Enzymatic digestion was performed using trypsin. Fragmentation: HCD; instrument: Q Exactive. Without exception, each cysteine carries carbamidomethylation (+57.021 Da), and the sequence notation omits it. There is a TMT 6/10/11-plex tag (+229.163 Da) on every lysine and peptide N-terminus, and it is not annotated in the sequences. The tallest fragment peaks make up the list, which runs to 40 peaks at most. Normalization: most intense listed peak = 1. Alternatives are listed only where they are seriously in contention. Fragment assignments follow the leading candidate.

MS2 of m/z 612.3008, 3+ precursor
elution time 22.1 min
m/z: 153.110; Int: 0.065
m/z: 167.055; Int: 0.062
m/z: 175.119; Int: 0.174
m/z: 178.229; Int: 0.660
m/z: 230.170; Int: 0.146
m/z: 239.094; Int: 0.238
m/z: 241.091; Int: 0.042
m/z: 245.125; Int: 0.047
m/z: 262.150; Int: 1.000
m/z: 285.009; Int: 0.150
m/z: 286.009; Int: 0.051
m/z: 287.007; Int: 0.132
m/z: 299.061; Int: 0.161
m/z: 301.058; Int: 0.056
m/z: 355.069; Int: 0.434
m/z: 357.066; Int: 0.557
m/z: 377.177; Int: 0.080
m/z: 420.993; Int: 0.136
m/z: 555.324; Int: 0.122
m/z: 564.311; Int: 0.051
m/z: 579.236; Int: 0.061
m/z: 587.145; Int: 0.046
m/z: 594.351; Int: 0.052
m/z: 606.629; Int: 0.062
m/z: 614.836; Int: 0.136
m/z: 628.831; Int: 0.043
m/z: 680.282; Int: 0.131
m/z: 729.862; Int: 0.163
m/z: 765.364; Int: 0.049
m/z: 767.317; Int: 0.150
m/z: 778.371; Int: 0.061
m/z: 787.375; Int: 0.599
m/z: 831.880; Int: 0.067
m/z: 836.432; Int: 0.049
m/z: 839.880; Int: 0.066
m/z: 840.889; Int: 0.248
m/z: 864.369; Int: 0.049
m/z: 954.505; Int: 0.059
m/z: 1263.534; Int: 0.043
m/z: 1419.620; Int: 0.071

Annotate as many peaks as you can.
y1 +R: 175.119
y2 +S: 262.150
y3 +D: 377.177
y5 +SD: 579.236
y6 +T: 680.282
y7 +S: 767.317
y8 +P: 864.369
y13: 1263.534
b10++: 628.831
b12++ +SD: 729.862
b13++ +D: 787.375
y2-NH3: 245.125
b2-NH3: 555.324
b7-NH3: 954.505
b13-H2O++: 778.371
precursor-NH3+++: 606.629
cleaved tag: 230.170

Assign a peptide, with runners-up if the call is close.
1. WRPSTGGPSTSDDSR | 99%

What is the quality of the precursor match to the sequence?
The mass error is -0.1 ppm, as the calculated m/z is 612.3009.

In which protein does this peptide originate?
Zinc finger CCHC-type and RNA-binding motif-containing protein 1 (Zcrb1, Q499V6), residues 185 to 199.

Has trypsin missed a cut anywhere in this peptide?
Missed sites: 0.

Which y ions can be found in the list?
y1, y2, y3, y5, y6, y7, y8 and y13.